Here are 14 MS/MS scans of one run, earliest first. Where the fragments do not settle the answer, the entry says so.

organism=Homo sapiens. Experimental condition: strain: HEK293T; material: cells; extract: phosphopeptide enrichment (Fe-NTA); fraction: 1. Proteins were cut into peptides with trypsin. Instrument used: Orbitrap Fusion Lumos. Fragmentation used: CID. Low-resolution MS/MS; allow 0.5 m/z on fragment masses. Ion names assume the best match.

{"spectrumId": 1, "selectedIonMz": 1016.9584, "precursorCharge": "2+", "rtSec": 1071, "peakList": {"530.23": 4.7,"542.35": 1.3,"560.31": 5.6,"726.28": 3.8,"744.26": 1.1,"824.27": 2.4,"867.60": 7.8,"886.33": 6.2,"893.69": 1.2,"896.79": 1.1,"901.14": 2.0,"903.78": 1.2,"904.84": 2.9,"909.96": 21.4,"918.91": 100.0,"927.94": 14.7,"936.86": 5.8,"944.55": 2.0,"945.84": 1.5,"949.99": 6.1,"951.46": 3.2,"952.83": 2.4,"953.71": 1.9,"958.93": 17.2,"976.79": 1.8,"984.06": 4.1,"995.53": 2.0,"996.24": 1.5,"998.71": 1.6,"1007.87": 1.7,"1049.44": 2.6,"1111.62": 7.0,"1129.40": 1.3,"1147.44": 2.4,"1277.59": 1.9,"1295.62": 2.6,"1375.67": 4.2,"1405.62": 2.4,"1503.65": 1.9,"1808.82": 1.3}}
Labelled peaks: 560.31: y3 +PSK(tmt); 824.27: y5 +PS(ph); 1147.44: y7 +RS(ph); 530.23: b3 +(tmt)-GNE; 886.33: b7; 726.28: y5-H3PO4; 1049.44: y7-H3PO4; 1129.40: y7-H2O; 1405.62: y11-H3PO4; 1111.62: b9-H3PO4; 1375.67: b11-H3PO4
Likeliest peptide: (tmt)-GNEPGSDRS(ph)PS(ph)PSK(tmt)
Certainty: high, 85%
Formula: C72[13C]8H133N21[15N]2O34P2; Precursor error: -2.3 ppm; Intensity explained: 17%; Cleavages seen: 4 of 13; Stretches of unproven order: G1-E3, P4-D7, R8-S9, P10-S11, P12-K14

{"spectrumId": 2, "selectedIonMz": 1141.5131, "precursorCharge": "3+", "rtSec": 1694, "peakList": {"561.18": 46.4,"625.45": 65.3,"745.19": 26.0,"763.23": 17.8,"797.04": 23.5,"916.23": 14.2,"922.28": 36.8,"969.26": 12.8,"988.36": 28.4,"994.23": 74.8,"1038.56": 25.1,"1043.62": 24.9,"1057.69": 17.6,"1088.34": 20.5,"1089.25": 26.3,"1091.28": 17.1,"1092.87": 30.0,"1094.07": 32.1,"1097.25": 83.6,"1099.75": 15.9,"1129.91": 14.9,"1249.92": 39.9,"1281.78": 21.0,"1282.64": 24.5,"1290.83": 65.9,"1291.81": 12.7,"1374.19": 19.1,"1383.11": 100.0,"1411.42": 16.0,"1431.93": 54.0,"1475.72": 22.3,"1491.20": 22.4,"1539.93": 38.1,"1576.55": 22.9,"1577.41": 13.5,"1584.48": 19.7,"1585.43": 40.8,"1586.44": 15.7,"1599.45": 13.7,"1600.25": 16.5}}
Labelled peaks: 763.23: y4; 1249.92: y6 +K(tmt)E; 625.45: y6++; 797.04: y9++ +NND; 969.26: y13++; 1290.83: y19++; 1431.93: y21++ +S(ph)D; 1539.93: y23++ +TD; 561.18: b3 +(tmt)-DTD; 916.23: b15++; 922.28: y21-H3PO4+++; 1038.56: b18-H3PO4++; 745.19: b5-H3PO4 or b12-H3PO4++; 1281.78: b20-H3PO4++ or y19-H2O++
Likeliest peptide: (tmt)-DTDS(ph)DREAGTETGGENNDK(tmt)EEEEK(tmt)
Certainty: very low, 35%
Could also be: (tmt)-DTDSDREAGT(ph)ETGGENNDK(tmt)EEEEK(tmt) [very low, 25%]; (tmt)-DTDSDREAGTET(ph)GGENNDK(tmt)EEEEK(tmt) [very low, 20%]; (tmt)-DT(ph)DSDREAGTETGGENNDK(tmt)EEEEK(tmt) [very low, 5%]
Localization is not certain.

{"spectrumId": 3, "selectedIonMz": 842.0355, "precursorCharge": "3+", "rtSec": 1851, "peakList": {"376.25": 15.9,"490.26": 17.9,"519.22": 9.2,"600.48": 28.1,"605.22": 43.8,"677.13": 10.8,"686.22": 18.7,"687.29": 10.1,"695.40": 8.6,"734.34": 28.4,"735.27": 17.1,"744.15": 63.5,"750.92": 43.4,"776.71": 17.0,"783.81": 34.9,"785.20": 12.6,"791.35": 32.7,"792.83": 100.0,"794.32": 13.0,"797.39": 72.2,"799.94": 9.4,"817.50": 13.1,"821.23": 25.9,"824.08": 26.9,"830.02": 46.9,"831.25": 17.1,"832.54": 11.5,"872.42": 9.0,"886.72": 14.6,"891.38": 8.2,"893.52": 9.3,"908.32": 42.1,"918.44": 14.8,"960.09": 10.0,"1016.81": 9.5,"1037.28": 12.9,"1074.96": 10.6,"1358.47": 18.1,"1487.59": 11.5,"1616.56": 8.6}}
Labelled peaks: 376.25: y1 +K(tmt); 490.26: y2 +N; 605.22: y3 +D; 734.34: y4 +E; 821.23: y5 +S; 908.32: y6 +S; 1037.28: y7 +E; 519.22: y7++; 677.13: y10++ +DAE; 600.48: b3 +(tmt)-EIQ; 918.44: b7; 1358.47: b11; 1487.59: b12 +E; 1616.56: b13 +E; 960.09: b16++ +SSE; 695.40: b12-H3PO4++; 799.94: b13-H2O++; 886.72: b15-H2O++; 744.15: b12++ or b5; 735.27: y4 13C
Likeliest peptide: (tmt)-EIQSGSSSS(ph)DAEESSEDNK(tmt)
Certainty: low, 40%
Could also be: (tmt)-EIQSGSSS(ph)SDAEESSEDNK(tmt) [low, 40%]; (tmt)-EIQSGSS(ph)SSDAEESSEDNK(tmt) [very low, 10%]; (tmt)-EIQS(ph)GSSSSDAEESSEDNK(tmt) [very low, 5%]
Localization is not certain.

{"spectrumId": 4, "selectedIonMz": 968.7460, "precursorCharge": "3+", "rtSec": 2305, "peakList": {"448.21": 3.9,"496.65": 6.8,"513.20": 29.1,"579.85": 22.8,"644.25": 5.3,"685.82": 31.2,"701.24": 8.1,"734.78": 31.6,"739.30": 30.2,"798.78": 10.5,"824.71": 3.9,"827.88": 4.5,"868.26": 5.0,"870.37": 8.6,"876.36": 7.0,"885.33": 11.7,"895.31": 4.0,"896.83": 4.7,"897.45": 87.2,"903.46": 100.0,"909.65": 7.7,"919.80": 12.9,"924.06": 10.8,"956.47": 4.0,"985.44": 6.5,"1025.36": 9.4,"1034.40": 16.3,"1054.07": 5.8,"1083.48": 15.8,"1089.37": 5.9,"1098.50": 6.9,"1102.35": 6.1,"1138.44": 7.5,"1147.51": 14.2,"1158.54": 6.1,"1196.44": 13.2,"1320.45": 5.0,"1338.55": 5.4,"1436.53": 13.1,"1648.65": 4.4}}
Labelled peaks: 513.20: y5; 739.30: y7 +PE; 868.26: y8 +E; 1436.53: y14; 1648.65: y16 +PD; 824.71: y16++; 1054.07: y20++; 1102.35: y21++ +P; 644.25: b3 +(tmt)-REE; 701.24: b4 +G; 895.31: b6 +PP; 448.21: b6++; 496.65: b7++ +P; 734.78: b11++; 798.78: b13++ +GA; 1083.48: b18++; 1338.55: y14-H3PO4; 956.47: y19-H3PO4++; 1158.54: b9-H3PO4; 579.85: b9-H3PO4++; 685.82: b11-H3PO4++; 1034.40: b18-H3PO4++; 1147.51: b20-H3PO4++; 1196.44: b20++ or b21-H3PO4++
Likeliest peptide: (tmt)-REEGPPPPS(ph)PDGASS(ph)DAEPEPPSGR
Certainty: moderate, 70%
Could also be: (tmt)-REEGPPPPS(ph)PDGAS(ph)SDAEPEPPSGR [very low, 30%]
Localization is not certain.

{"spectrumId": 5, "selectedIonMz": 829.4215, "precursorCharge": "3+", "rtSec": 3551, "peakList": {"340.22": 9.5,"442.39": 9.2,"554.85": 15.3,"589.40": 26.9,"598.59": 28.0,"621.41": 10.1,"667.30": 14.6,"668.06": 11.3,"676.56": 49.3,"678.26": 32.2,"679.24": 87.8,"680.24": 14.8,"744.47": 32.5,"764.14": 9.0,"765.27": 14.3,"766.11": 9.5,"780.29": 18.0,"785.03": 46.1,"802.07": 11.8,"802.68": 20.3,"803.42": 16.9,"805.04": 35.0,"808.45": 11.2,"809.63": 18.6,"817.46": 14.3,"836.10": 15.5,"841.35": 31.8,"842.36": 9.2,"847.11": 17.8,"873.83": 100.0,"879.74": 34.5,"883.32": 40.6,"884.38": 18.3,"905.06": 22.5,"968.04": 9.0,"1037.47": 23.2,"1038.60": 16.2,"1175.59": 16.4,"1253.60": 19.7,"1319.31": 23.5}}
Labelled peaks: 621.41: y4; 678.26: y5 +G; 841.35: y6 +Y; 1037.47: y8 +PV; 802.68: y13++; 883.32: b5; 442.39: b5++; 554.85: b7++ +PQ; 598.59: b8++ +S; 905.06: b13++; 817.46: y14-H3PO4++; 676.56: b10-H3PO4++; 968.04: b15-H2O++; 765.27: b11-NH3++ or b11-H2O++; 842.36: y6 13C; 1038.60: y8 13C
Likeliest peptide: (tmt)-FIHQQPQSSS(ph)PVYGSSAK(tmt)
Certainty: moderate, 70%
Could also be: (tmt)-FIHQQPQS(ph)SSPVYGSSAK(tmt) [very low, 10%]; (tmt)-FIHQQPQSS(ph)SPVYGSSAK(tmt) [very low, 10%]
Localization is not certain.

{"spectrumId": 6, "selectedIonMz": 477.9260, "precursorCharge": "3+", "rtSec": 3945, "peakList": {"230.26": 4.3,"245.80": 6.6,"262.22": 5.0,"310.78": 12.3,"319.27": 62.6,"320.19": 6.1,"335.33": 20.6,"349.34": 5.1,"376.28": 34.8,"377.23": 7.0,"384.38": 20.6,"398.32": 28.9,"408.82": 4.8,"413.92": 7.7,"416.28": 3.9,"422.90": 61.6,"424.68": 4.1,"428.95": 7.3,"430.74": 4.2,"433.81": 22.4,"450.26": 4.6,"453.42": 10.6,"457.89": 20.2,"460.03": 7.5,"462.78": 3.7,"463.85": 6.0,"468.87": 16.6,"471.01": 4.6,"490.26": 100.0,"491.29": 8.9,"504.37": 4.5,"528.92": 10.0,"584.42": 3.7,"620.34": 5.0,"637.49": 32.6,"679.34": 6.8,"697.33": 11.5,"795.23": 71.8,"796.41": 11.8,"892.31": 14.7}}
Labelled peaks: 376.28: y1 +K(tmt); 490.26: y2 +N; 245.80: y2++; 637.49: y3 +F; 319.27: y3++; 795.23: b5; 398.32: b5++; 528.92: b7++ +FN; 620.34: y3-NH3; 584.42: b4-H3PO4; 697.33: b5-H3PO4; 349.34: b5-H3PO4++; 422.90: b6-H3PO4++; 462.78: b6-H2O++; 377.23: y1 13C; 491.29: y2 13C; 796.41: b5 13C
Likeliest peptide: (tmt)-TSS(ph)PLFNK(tmt)
Certainty: moderate, 70%
Could also be: (tmt)-TS(ph)SPLFNK(tmt) [very low, 20%]; (tmt)-T(ph)SSPLFNK(tmt) [very low, 10%]
Localization is not certain.

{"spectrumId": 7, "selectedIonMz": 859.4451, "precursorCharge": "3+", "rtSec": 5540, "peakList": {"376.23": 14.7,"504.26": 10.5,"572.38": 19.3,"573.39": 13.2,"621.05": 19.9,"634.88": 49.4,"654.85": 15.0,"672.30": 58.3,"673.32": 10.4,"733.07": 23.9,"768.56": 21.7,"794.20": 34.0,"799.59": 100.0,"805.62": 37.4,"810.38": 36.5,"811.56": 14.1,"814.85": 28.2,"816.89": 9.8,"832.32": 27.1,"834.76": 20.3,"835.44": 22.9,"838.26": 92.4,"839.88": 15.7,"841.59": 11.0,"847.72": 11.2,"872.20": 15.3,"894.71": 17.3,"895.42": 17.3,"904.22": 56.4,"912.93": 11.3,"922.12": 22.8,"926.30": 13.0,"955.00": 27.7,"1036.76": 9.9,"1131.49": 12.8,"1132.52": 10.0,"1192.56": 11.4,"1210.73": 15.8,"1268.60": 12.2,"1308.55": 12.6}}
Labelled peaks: 376.23: y1 +K(tmt); 504.26: y3 +GA; 672.30: y5 +PA; 926.30: y7 +SS(ph); 1308.55: y11; 654.85: y11++; 1131.49: b8; 1268.60: b9 +H; 634.88: b9++; 733.07: b11++ +PV; 768.56: b12++ +A; 1210.73: y11-H3PO4; 816.89: b13-H2O++; 904.22: b15-H3PO4++; 673.32: y5 13C; 1132.52: b8 13C
Likeliest peptide: (tmt)-LGELTM(ox)QLHPVADSS(ph)PAGAK(tmt)
Certainty: high, 85%
Could also be: (tmt)-LGELTM(ox)QLHPVADS(ph)SPAGAK(tmt) [very low, 5%]
Localization is not certain.
Formula: C103[13C]8H185N26[15N]2O37PS; Precursor error: +0.5 ppm; Intensity explained: 35%; Cleavages seen: 8 of 19; Stretches of unproven order: L1-L8, P10-V11, S14-S15, P16-A17, G18-A19

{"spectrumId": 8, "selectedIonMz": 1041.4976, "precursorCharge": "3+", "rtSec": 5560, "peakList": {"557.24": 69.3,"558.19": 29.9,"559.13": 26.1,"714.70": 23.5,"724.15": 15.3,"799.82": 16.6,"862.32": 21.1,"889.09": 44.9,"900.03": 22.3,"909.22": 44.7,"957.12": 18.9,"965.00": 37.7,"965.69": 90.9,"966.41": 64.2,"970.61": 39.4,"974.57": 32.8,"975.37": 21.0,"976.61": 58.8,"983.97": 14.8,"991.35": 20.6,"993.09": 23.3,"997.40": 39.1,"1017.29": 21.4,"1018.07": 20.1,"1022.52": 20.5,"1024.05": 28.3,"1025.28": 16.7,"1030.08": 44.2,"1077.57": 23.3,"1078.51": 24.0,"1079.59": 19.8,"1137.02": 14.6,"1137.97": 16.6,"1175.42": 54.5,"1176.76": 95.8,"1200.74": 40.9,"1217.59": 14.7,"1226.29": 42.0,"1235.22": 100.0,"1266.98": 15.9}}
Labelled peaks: 557.24: y5; 724.15: y6 +S(ph); 1078.51: y9 +LLQ; 1175.42: y10 +P; 974.57: b17++; 1077.57: y10-H3PO4; 862.32: b6-H3PO4; 558.19: y5 13C
Likeliest peptide: (tmt)-NSQPHS(ph)PTSSLTSGGSLPLLQS(ph)PPSTR
Certainty: low, 40%
Could also be: (tmt)-NSQPHSPTSSLTS(ph)GGSLPLLQS(ph)PPSTR [very low, 10%]; (tmt)-NSQPHSPTSSLTSGGS(ph)LPLLQS(ph)PPSTR [very low, 10%]; (tmt)-NSQPHSPTSS(ph)LTSGGSLPLLQS(ph)PPSTR [very low, 10%]
Localization is not certain.

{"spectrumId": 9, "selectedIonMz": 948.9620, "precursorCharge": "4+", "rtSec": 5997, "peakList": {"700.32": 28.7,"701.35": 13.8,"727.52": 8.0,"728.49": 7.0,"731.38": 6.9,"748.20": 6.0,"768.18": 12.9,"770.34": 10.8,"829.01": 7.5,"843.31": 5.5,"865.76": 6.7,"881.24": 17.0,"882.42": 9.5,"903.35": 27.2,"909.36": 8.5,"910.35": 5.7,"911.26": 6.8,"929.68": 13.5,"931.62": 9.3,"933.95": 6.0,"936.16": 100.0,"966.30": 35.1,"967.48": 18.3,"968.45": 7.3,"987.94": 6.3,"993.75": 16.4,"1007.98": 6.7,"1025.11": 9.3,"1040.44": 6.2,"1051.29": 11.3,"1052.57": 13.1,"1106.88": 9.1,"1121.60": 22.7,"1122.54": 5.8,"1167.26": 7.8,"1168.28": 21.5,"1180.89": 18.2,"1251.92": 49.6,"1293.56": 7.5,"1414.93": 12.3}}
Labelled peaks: 700.32: y6; 881.24: y7 +T(ph); 1051.29: y9 +GL; 770.34: b6; 966.30: b8 +PV; 1414.93: y29-H3PO4++; 931.62: b19-H2O++; 701.35: y6 13C; 882.42: y7 13C; 967.48: b8 13C
Likeliest peptide: (tmt)-GAM(ox)PPAPVPAGTPAPPGPATM(ox)MPDGTLGLT(ph)PPTTER
Certainty: very low, 30%
Could also be: (tmt)-GAM(ox)PPAPVPAGTPAPPGPATMM(ox)PDGTLGLT(ph)PPTTER [very low, 30%]
Localization is not certain.

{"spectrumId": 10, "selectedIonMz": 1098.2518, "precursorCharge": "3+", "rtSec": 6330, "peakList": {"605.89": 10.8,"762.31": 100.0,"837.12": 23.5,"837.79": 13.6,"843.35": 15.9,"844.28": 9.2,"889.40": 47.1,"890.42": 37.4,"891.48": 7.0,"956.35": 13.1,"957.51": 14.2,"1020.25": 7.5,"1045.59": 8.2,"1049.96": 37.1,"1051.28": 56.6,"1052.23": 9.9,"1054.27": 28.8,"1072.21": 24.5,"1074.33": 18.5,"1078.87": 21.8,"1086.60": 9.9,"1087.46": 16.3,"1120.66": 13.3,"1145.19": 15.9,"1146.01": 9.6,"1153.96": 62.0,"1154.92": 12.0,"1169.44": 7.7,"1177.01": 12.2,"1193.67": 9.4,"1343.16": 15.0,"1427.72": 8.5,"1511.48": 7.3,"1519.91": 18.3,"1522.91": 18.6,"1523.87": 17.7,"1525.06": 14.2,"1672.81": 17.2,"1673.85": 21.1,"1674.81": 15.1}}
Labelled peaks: 889.40: y9; 1672.81: y17; 837.12: y17++; 1120.66: y21++; 1169.44: y22++ +P; 843.35: b6; 956.35: b7 +I; 957.51: b15++; 1051.28: b17++ +TS; 1522.91: b12-H3PO4; 762.31: b12-H3PO4++; 1153.96: b20-H3PO4++; 1193.67: b20-H2O++; 844.28: b6 13C; 1523.87: b12-H3PO4 13C; 1673.85: y17 13C
Likeliest peptide: (tmt)-LSGINEIPRPFS(ph)PPVTSNTSPPPAAPLAR
Certainty: high, 90%
Formula: C142[13C]4H236N38[15N]O45P; Precursor error: +3.5 ppm; Intensity explained: 54%; Cleavages seen: 7 of 28; Stretches of unproven order: L1-E6, R9-S12, P13-V15, T16-S17, N18-S20, P21-R29

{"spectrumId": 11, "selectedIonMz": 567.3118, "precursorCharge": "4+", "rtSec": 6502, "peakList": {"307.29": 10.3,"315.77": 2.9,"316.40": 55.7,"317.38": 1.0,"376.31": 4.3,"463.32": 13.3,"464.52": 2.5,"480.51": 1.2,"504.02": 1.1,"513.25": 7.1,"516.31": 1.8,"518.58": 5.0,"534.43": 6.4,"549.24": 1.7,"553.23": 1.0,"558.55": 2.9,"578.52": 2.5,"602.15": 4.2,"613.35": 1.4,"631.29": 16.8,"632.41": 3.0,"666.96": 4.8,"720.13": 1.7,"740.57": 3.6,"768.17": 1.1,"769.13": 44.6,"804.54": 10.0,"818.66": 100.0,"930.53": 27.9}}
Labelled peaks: 376.31: y1 +K(tmt); 463.32: y2 +S; 534.43: y3 +A; 631.29: y4 +P; 316.40: y4++; 666.96: b10++; 740.57: b11++ +F; 769.13: b12++ +G; 818.66: b13++ +V; 307.29: y4-H2O++; 464.52: y2 13C; 632.41: y4 13C
Likeliest peptide: (tmt)-ILSDVTHS(ph)AVFGVPASK(tmt)
Certainty: low, 50%
Could also be: (tmt)-ILS(ph)DVTHSAVFGVPASK(tmt) [very low, 25%]; (tmt)-ILSDVT(ph)HSAVFGVPASK(tmt) [very low, 20%]
Localization is not certain.

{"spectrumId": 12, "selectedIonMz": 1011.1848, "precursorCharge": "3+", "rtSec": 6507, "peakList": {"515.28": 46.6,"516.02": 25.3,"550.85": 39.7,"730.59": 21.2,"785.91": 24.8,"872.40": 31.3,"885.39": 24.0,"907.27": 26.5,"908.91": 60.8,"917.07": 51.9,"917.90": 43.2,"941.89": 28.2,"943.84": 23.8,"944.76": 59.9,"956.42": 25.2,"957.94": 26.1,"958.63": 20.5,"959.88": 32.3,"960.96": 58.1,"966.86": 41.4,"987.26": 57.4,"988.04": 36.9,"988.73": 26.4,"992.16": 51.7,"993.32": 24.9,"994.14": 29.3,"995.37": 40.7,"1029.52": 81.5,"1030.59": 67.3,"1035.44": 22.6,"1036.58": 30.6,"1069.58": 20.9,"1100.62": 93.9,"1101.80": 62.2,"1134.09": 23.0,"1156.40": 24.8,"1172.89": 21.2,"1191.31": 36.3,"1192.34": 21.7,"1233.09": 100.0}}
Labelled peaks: 1029.52: y7; 515.28: y7++; 1100.62: y8 +A; 550.85: y8++; 872.40: y14++; 907.27: b6; 1035.44: b7 +Q; 917.07: b14++; 966.86: b15++ +V; 730.59: y4 or b12-H3PO4++; 1030.59: y7 13C; 1101.80: y8 13C
Likeliest peptide: (tmt)-FQALSMQSS(ph)PNGQFVAPSDIQLK(tmt)
Certainty: moderate, 65%
Could also be: (tmt)-FQALSMQS(ph)SPNGQFVAPSDIQLK(tmt) [very low, 15%]; (tmt)-FQALS(ph)MQSSPNGQFVAPSDIQLK(tmt) [very low, 5%]
Localization is not certain.

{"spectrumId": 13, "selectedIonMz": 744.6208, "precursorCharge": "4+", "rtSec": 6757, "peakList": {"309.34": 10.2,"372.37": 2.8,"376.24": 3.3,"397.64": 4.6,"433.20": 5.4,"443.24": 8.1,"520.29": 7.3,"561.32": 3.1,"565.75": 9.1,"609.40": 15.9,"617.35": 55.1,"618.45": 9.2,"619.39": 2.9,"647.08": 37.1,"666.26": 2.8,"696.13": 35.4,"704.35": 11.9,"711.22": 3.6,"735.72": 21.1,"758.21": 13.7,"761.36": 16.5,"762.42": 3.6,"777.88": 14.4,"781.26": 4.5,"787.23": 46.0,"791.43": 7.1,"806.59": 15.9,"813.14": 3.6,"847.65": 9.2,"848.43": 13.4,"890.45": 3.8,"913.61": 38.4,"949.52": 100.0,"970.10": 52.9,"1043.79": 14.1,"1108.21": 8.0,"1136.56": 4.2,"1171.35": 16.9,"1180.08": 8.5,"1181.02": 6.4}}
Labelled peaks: 376.24: y1 +K(tmt); 433.20: y2 +G; 520.29: y3 +S; 617.35: y4 +P; 309.34: y4++; 704.35: y5 +S; 761.36: y6 +G; 890.45: y7 +E; 791.43: b12++; 847.65: b13++ +L; 913.61: b14++ +M; 970.10: b15++ +L; 1043.79: b16++ +F; 1108.21: b17++ +E; 1136.56: b18++ +G; 806.59: y20-H2O+++; 443.24: b3-H3PO4; 1171.35: b19-H2O++ or b19-NH3++; 1180.08: b19++ or b20-H3PO4++; 618.45: y4 13C; 762.42: y6 13C
Likeliest peptide: (tmt)-SGS(ph)PRPTEPTDFLMLFEGSPSGK(tmt)
Certainty: high, 90%
Could also be: (tmt)-S(ph)GSPRPTEPTDFLMLFEGSPSGK(tmt) [very low, 5%]
Localization is not certain.
Formula: C123[13C]8H206N29[15N]2O43PS; Precursor error: -0.4 ppm; Intensity explained: 48%; Cleavages seen: 11 of 22; Stretches of unproven order: S1-F12

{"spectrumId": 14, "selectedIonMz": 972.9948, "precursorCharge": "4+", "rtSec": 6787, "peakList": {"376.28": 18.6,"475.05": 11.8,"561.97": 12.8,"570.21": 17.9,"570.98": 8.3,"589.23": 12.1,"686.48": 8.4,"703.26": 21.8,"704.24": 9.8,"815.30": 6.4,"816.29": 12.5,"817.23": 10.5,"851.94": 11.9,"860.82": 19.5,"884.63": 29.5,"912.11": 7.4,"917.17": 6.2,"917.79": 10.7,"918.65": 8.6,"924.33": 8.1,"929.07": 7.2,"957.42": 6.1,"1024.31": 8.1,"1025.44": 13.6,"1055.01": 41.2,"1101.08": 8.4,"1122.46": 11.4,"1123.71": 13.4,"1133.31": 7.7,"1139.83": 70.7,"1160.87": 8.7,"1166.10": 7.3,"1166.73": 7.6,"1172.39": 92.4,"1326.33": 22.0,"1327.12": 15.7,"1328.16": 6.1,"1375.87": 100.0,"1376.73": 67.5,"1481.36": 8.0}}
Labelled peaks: 376.28: y1 +K(tmt); 475.05: y2 +V; 589.23: y3 +N; 703.26: y4 +N; 816.29: y5 +L; 1139.83: y8 +PLL; 570.21: y8++; 686.48: b4; 815.30: b5 +E; 1160.87: b18++; 1375.87: b22++; 1122.46: y8-NH3; 924.33: b15-H3PO4++; 1025.44: y7-NH3 or y25+++; 1326.33: b21++ or b22-H3PO4++; 704.24: y4 13C
Likeliest peptide: (tmt)-TELLESEQGS(ph)PNVHNYPDMEAVPLLLNNVK(tmt)
Certainty: low, 60%
Could also be: (tmt)-TELLES(ph)EQGSPNVHNYPDMEAVPLLLNNVK(tmt) [very low, 25%]
Localization is not certain.